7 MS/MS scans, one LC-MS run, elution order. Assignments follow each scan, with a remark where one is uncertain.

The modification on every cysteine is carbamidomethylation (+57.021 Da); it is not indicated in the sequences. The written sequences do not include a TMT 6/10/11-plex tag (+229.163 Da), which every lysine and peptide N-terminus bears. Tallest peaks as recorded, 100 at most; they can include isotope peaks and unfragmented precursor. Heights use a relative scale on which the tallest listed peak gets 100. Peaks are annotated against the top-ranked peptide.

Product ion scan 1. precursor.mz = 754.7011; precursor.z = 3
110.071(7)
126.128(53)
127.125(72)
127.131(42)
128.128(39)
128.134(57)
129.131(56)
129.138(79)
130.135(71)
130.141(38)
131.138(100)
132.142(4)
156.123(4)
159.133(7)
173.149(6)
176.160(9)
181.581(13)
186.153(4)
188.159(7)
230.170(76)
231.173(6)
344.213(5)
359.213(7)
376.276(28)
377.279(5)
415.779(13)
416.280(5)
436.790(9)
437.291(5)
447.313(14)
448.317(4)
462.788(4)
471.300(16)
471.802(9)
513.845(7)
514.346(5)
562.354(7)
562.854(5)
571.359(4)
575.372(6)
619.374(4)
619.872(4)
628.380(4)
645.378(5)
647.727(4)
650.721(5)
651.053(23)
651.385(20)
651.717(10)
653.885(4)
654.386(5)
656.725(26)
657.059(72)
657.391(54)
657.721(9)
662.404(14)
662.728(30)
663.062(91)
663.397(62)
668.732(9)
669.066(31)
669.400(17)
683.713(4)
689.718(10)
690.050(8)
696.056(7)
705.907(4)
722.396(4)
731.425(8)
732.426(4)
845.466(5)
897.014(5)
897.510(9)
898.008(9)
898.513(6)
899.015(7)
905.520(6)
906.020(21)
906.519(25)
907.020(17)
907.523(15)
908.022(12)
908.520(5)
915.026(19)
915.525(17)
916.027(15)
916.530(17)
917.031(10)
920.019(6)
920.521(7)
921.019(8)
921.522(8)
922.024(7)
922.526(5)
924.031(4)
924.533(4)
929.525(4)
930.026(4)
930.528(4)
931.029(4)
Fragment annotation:
126.128,reporter
127.125,reporter
127.131,reporter
128.128,reporter
128.134,reporter
129.131,reporter
129.138,reporter
130.135,reporter
130.141,reporter
131.138,reporter
132.142,reporter 13C
230.170,whole tag
231.173,whole tag 13C
359.213,b1
376.276,y1
377.279,y1 13C
436.790,b3++
437.291,b3++ 13C
447.313,y2
448.317,y2 13C
471.300,b4-H3PO4++
471.802,b4-H3PO4++ 13C
575.372,y3
645.378,y4-NH3
662.404,y4
731.425,y5-H3PO4
732.426,y5-H3PO4 13C
845.466,y6-H3PO4
Possible peptides:
1) EKRS[+79.9663]LS[+79.9663]NS[+79.9663]SQAK | 0.80
2) EKRS[+79.9663]LSNS[+79.9663]S[+79.9663]QAK | 0.05
Observed mass: 2261.081 Da

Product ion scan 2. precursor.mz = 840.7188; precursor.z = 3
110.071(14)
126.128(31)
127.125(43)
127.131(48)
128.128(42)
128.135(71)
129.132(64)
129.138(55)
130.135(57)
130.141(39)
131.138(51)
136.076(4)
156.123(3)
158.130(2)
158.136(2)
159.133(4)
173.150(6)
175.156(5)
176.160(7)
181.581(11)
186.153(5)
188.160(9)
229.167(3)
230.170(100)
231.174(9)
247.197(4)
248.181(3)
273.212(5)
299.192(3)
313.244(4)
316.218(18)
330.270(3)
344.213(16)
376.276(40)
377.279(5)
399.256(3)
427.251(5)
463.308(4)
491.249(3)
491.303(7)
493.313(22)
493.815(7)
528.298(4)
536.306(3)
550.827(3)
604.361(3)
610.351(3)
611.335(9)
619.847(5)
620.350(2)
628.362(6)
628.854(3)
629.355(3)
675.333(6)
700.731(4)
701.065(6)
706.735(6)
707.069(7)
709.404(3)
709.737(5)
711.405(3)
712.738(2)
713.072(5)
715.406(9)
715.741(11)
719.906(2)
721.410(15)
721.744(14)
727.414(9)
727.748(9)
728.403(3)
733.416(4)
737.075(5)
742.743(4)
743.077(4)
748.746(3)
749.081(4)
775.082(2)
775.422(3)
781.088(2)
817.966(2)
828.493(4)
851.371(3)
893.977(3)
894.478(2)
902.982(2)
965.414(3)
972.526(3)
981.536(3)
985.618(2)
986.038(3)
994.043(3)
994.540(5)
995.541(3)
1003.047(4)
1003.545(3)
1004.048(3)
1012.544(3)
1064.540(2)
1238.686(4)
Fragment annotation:
110.071,imm. H
126.128,reporter
127.125,reporter
127.131,reporter
128.128,reporter
128.135,reporter
129.132,reporter
129.138,reporter
130.135,reporter
130.141,reporter
131.138,reporter
230.170,whole tag
231.174,whole tag 13C
316.218,a1
344.213,b1
376.276,y1
377.279,y1 13C
427.251,b2-CH4SO
491.249,b2
491.303,y2
493.313,y4++
493.815,y4++ 13C
528.298,b3-CH4SO
550.827,y5++
610.351,y3-H2O
611.335,y3-NH3
628.362,y3
628.854,y7-H3PO4++
629.355,y7-H3PO4++ 13C
675.333,b4-H3PO4
985.618,y4
Possible peptides:
1) NM[+15.9949]TT[+79.9663]LS[+79.9663]ISS[+79.9663]DKHDK | 0.80
2) NM[+15.9949]TT[+79.9663]LS[+79.9663]IS[+79.9663]SDKHDK | 0.10
3) NM[+15.9949]T[+79.9663]TLS[+79.9663]ISS[+79.9663]DKHDK | 0.05
Observed mass: 2519.135 Da

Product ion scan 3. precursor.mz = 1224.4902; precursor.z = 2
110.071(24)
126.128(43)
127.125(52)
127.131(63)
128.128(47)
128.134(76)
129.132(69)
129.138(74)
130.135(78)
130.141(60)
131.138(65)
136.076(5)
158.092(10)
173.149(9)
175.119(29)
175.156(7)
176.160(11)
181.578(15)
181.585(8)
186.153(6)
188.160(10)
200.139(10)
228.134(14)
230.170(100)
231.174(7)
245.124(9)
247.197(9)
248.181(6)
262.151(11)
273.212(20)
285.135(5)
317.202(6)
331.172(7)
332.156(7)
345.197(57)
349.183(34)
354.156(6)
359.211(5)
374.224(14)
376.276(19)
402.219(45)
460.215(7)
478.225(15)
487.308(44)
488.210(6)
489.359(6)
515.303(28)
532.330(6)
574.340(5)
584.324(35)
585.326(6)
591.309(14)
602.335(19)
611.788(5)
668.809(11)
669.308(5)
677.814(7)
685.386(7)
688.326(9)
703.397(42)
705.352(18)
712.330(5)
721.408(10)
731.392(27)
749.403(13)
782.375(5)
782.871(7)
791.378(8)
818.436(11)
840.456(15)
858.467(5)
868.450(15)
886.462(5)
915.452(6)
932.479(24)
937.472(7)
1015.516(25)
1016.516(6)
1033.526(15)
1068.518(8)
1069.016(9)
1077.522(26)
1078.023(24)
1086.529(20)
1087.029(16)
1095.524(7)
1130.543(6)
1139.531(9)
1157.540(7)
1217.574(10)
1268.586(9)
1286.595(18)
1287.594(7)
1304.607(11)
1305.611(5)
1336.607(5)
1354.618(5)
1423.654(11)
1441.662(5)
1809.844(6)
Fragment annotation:
110.071,imm. H
126.128,reporter
127.125,reporter
127.131,reporter
128.128,reporter
128.134,reporter
129.132,reporter
129.138,reporter
130.135,reporter
130.141,reporter
131.138,reporter
158.092,y1-NH3
175.119,y1
200.139,internal NI-CO
228.134,internal NI
230.170,whole tag
231.174,whole tag 13C
245.124,y2-NH3
262.151,y2
285.135,internal FH
317.202,a1
331.172,y3-H2O
332.156,y3-NH3
345.197,b1
349.183,y3
374.224,a2
402.219,b2
460.215,y4-H2O
478.225,y4
487.308,a3
515.303,b3
574.340,a4
584.324,b4-H2O
585.326,b4-H2O 13C
591.309,y5
602.335,b4
688.326,y6-NH3
705.352,y6
721.408,a5
731.392,b5-H2O
749.403,b5
818.436,y7
858.467,a6
868.450,b6-H2O
886.462,b6
915.452,y8-NH3
932.479,y8
1015.516,y9-H3PO4
1016.516,y9-H3PO4 13C
1130.543,y10-H3PO4
Possible peptides:
1) DGLSFHS[+79.9663]S[+79.9663]DT[+79.9663]NINIESSR | 0.95
Molecular formula: C89[13C]4H150N26[15N]O44P3; Observed mass: 2446.966 Da

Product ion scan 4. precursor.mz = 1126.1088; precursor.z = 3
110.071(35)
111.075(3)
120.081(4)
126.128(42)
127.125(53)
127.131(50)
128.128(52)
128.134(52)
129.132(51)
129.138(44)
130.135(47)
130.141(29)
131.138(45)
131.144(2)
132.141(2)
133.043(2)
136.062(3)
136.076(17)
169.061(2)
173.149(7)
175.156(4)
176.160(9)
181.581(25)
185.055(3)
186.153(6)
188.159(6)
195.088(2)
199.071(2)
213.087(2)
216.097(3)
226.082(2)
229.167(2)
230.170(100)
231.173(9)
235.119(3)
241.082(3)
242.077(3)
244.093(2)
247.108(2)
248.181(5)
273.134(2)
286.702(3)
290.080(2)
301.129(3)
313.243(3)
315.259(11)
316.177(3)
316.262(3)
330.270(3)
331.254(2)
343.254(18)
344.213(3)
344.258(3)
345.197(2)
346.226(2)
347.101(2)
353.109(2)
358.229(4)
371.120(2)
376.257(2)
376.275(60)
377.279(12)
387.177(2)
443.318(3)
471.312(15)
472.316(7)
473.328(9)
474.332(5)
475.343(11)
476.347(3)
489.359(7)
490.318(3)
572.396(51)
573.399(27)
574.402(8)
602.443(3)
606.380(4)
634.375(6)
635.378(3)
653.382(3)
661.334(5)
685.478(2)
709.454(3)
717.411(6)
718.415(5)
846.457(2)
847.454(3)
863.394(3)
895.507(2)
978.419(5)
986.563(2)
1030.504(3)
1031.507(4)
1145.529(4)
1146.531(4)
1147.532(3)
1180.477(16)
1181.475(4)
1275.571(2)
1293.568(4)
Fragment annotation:
110.071,imm. H
111.075,imm. H 13C
126.128,reporter
127.125,reporter
127.131,reporter
128.128,reporter
128.134,reporter
129.132,reporter
129.138,reporter
130.135,reporter
130.141,reporter
131.138,reporter
131.144,reporter
132.141,reporter 13C
133.043,imm. C(cam)
136.076,imm. Y
226.082,internal EGG-H2O
230.170,whole tag
231.173,whole tag 13C
244.093,internal EGG
286.702,y3++
315.259,a1
316.262,a1 13C
343.254,b1
344.258,b1 13C
347.101,internal CEG
376.275,y1
377.279,y1 13C
443.318,a2
471.312,b2
472.316,b2 13C
475.343,y2
476.347,y2 13C
572.396,y3
573.399,y3 13C
574.402,y3 13C2
606.380,a3
634.375,b3
635.378,b3 13C
709.454,y4
717.411,b4-H3PO4
718.415,b4-H3PO4 13C
846.457,b5-H3PO4
986.563,y7
Possible peptides:
1) LQYT[+79.9663]ES[+79.9663]DDEGSDEY[+79.9663]CEGGYHPVK | 0.25
2) LQYT[+79.9663]ES[+79.9663]DDEGS[+79.9663]DEYCEGGYHPVK | 0.25
3) LQYT[+79.9663]ESDDEGS[+79.9663]DEY[+79.9663]CEGGYHPVK | 0.25
4) LQYTES[+79.9663]DDEGS[+79.9663]DEY[+79.9663]CEGGYHPVK | 0.05
Observed mass: 3375.305 Da

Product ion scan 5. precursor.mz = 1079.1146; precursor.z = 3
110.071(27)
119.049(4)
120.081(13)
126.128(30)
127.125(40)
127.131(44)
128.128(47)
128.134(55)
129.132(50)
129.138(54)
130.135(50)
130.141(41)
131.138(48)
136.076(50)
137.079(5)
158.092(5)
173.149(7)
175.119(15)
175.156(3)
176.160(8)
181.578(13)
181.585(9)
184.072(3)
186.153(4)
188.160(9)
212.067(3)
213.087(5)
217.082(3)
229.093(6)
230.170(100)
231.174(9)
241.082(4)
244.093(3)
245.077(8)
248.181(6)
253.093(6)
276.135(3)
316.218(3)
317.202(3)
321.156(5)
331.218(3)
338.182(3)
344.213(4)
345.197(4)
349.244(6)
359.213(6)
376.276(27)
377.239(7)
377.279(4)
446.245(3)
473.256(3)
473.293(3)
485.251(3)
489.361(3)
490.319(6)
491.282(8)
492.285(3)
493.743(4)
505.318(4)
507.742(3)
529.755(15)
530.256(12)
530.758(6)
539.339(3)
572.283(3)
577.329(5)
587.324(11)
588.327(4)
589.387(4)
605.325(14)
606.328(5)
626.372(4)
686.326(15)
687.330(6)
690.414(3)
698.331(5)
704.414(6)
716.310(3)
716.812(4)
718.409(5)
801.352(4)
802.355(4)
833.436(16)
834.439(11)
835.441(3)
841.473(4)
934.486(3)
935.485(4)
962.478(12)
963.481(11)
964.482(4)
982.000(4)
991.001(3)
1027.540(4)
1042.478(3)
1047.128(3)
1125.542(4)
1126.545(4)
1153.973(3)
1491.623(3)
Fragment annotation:
120.081,imm. F
126.128,reporter
127.125,reporter
127.131,reporter
128.128,reporter
128.134,reporter
129.132,reporter
129.138,reporter
130.135,reporter
130.141,reporter
131.138,reporter
136.076,imm. Y
137.079,imm. Y 13C
158.092,y1-NH3
175.119,y1
230.170,whole tag
231.174,whole tag 13C
321.156,y2-NH3
338.182,y2
349.244,a1
377.239,b1
485.251,y3
491.282,b2
492.285,b2 13C
529.755,y8++
530.256,y8++ 13C
530.758,y8++ 13C2
572.283,y4
577.329,a3
605.325,b3
606.328,b3 13C
686.326,y5
687.330,y5 13C
690.414,a4
716.310,y11++
716.812,y11++ 13C
718.409,b4
801.352,y6
802.355,y6 13C
833.436,b5
834.439,b5 13C
835.441,b5 13C2
934.486,a6
962.478,b6
963.481,b6 13C
964.482,b6 13C2
1125.542,b7
1126.545,b7 13C
Possible peptides:
1) FNNIDEYYYS[+79.9663]ADEEDTRDNSFYR | 0.35
2) FNNIDEYYY[+79.9663]SADEEDTRDNSFYR | 0.30
3) FNNIDEYY[+79.9663]YSADEEDTRDNSFYR | 0.30
Observed mass: 3234.322 Da

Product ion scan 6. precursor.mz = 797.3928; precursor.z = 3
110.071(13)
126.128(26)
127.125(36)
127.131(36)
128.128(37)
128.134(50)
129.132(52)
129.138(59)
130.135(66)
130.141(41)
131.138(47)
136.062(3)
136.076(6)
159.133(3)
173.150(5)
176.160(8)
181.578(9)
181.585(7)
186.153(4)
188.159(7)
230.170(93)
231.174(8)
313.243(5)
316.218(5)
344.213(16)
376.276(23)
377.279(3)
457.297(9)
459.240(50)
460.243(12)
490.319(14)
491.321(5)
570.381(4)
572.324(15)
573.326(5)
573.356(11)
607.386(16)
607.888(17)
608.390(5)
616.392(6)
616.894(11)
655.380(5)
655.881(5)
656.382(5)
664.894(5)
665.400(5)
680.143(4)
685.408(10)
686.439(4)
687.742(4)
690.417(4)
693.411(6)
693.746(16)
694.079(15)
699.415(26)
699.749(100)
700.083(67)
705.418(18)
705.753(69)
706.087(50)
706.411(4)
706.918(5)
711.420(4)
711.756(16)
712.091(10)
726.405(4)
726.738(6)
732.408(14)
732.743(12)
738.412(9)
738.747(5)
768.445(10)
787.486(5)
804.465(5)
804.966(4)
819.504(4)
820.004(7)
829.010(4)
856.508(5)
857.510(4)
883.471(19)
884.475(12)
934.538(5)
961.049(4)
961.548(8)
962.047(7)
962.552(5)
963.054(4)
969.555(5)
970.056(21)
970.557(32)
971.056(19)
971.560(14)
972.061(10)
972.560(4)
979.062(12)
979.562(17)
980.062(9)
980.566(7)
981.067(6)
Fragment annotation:
126.128,reporter
127.125,reporter
127.131,reporter
128.128,reporter
128.134,reporter
129.132,reporter
129.138,reporter
130.135,reporter
130.141,reporter
131.138,reporter
230.170,whole tag
231.174,whole tag 13C
316.218,a1
344.213,b1
376.276,y1
377.279,y1 13C
459.240,b2
460.243,b2 13C
490.319,y2
491.321,y2 13C
572.324,b3
573.326,b3 13C
573.356,y3-H2O
685.408,b4
686.439,y4-H2O
768.445,b5-H3PO4
787.486,y5-H3PO4
883.471,b6-H3PO4
884.475,b6-H3PO4 13C
Possible peptides:
1) NDILT[+79.9663]DKS[+79.9663]T[+79.9663]LTNK | 0.65
2) NDILT[+79.9663]DKS[+79.9663]TLT[+79.9663]NK | 0.30
Observed mass: 2389.157 Da

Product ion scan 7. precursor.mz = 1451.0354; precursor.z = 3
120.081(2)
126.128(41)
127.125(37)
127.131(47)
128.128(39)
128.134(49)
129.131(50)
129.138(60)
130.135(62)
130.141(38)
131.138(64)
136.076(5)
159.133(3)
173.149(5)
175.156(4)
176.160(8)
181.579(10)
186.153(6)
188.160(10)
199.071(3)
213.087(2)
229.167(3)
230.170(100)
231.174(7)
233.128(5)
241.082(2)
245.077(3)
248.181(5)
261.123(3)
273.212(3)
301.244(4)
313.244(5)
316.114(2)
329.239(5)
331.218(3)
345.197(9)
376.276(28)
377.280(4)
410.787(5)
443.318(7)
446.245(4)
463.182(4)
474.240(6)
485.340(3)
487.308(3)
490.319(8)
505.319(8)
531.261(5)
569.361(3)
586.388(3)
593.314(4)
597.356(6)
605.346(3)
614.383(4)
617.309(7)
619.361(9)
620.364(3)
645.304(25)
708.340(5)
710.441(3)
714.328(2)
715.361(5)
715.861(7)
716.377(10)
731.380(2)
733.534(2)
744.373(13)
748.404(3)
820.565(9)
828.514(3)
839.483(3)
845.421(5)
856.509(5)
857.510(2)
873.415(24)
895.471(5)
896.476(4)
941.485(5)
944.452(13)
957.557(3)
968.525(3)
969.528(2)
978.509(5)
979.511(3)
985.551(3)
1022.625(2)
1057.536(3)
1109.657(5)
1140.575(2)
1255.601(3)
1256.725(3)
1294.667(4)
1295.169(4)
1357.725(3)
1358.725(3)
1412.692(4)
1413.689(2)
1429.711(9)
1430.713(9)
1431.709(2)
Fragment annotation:
120.081,imm. F
126.128,reporter
127.125,reporter
127.131,reporter
128.128,reporter
128.134,reporter
129.131,reporter
129.138,reporter
130.135,reporter
130.141,reporter
131.138,reporter
230.170,whole tag
231.174,whole tag 13C
301.244,a1
329.239,b1
376.276,y1
377.280,y1 13C
485.340,b2
487.308,y2-H2O
505.319,y2
586.388,a3
597.356,b3-NH3
614.383,b3
619.361,y3
620.364,y3 13C
710.441,b4-NH3
715.361,b10++
715.861,b10++ 13C
731.380,y4-NH3
748.404,y4
828.514,a5
839.483,b5-NH3
856.509,b5
857.510,b5 13C
895.471,y5
896.476,y5 13C
957.557,a6
968.525,b6-NH3
969.528,b6-NH3 13C
978.509,y6-H3PO4
979.511,y6-H3PO4 13C
985.551,b6
1412.692,b10-NH3
1413.689,b10-NH3 13C
1429.711,b10
1430.713,b10 13C
1431.709,b10 13C2
Possible peptides:
1) VREIEESQNDITNVKEEDTIDNQDT[+79.9663]FENEK at M+2 | 0.75
2) VREIEESQNDITNVKEEDT[+79.9663]IDNQDTFENEK at M+2 | 0.15
Observed mass: 4350.084 Da (M+2 peak)

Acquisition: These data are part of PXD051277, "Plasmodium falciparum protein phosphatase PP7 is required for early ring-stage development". Organism(s): Plasmodium falciparum 3D7. Peptides were generated by digestion with trypsin. The instrument in this experiment was Orbitrap Eclipse; ions were fragmented by HCD.